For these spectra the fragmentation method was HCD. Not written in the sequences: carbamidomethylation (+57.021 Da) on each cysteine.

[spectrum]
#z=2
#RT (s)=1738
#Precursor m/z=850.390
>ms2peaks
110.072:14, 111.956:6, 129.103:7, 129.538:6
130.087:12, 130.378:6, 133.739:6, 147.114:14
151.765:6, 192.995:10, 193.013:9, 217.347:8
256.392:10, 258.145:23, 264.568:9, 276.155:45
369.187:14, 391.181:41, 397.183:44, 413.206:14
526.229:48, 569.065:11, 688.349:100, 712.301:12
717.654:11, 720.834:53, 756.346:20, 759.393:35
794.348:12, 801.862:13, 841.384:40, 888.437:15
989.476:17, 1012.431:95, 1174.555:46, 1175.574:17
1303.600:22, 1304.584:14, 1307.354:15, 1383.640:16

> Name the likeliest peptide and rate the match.
TSAHEGQTEAPSIDEK
Confidence: 0.99
Alternative assignments: -

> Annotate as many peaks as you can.
m/z 110.072: imm. H
m/z 129.103: y1-H2O
m/z 130.087: y1-NH3
m/z 147.114: y1
m/z 258.145: y2-H2O
m/z 276.155: y2
m/z 369.187: a4
m/z 391.181: y3
m/z 397.183: b4
m/z 413.206: int(PSID)
m/z 526.229: b5
m/z 688.349: y6
m/z 720.834: y13++
m/z 756.346: y14++
m/z 759.393: y7
m/z 794.348: b8-H2O
m/z 841.384: parent-H2O++
m/z 888.437: y8
m/z 989.476: y9
m/z 1012.431: b10
m/z 1174.555: y11
m/z 1303.600: y12

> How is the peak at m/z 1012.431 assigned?
m/z 1012.431 is identified as b10, representing the first 10 residues (TSAHEGQTEA), charge 1+.

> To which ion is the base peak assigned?
The peak at m/z 688.349 belongs to y6, i.e. the last 6 residues (PSIDEK), charge 1+.

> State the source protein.
Ubiquitin carboxyl-terminal hydrolase isozyme L3 (UCHL3, P15374), residues 150 to 165.